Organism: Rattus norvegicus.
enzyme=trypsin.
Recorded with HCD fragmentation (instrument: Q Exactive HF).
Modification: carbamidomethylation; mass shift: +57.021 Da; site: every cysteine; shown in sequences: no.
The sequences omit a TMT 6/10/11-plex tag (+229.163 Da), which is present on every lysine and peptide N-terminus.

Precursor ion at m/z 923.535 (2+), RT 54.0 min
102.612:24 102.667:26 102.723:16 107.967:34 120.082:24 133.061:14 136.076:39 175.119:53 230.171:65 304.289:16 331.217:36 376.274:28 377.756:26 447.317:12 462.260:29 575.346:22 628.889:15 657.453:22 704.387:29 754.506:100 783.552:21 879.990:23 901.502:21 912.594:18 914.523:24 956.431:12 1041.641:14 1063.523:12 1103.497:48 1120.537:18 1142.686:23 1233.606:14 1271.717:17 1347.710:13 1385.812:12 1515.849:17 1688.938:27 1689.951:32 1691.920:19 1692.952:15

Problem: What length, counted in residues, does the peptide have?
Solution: Its length is 14 residues.

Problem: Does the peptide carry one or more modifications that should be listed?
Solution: No, none.

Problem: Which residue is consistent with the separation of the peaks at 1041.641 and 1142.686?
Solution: The peaks are 101.045 apart, matching threonine (T) with residue mass 101.048.

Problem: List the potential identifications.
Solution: TMLETEEGILLLVR - almost certain, 99%

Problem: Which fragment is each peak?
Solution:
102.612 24 none
102.667 26 none
102.723 16 none
107.967 34 none
120.082 24 none
133.061 14 none
136.076 39 none
175.119 53 y1
230.171 65 tag ion
304.289 16 none
331.217 36 b1
376.274 28 none
377.756 26 none
447.317 12 none
462.260 29 b2
575.346 22 b3
628.889 15 none
657.453 22 none
704.387 29 b4
754.506 100 none
783.552 21 y7
879.990 23 none
901.502 21 none
912.594 18 y8
914.523 24 p-H2O++
956.431 12 none
1041.641 14 y9
1063.523 12 b7
1103.497 48 none
1120.537 18 b8
1142.686 23 y10
1233.606 14 b9
1271.717 17 y11
1347.710 13 none
1385.812 12 none
1515.849 17 y13
1688.938 27 none
1689.951 32 none
1691.920 19 none
1692.952 15 none

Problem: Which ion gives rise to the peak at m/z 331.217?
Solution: The ion at m/z 331.217 is b1, corresponding to the first residue (T), charge 1+.